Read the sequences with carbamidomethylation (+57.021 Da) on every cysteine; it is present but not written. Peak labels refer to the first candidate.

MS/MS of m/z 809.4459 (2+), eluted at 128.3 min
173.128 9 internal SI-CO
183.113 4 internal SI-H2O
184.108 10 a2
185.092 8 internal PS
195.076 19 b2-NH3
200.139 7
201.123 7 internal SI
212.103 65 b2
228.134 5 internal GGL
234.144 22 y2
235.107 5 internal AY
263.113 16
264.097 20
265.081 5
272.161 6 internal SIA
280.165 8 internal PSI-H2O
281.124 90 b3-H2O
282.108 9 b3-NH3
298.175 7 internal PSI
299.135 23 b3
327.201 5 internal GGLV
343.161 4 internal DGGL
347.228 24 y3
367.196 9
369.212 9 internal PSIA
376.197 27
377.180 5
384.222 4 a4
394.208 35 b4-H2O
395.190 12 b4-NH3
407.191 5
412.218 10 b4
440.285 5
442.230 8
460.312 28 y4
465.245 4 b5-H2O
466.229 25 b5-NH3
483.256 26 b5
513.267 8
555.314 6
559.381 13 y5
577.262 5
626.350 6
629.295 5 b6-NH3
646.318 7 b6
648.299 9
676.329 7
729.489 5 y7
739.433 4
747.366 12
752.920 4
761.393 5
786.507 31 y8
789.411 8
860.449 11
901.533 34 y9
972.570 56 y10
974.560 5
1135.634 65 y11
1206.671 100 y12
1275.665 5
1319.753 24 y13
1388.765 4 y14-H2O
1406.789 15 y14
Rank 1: NPSIAYADGGLVILSK
Assignment confidence: 0.99
Monoisotopic mass: 1616.8774 Da | Precursor mass error: -0.1 ppm | Intensity explained: 81% | Bond coverage: 12 of 15 | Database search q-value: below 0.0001 | Taxon: Aquifex aeolicus | Neutral mass: 1616.877 Da | Residues the ladder does not order: N1-P2, G10-L11, S15-K16

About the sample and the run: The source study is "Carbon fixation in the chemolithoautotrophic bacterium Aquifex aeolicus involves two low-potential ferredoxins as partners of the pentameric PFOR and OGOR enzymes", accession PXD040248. Organism of origin: Aquifex aeolicus. Proteins were proteolysed with trypsin. MS/MS on Q Exactive, fragmentation by HCD.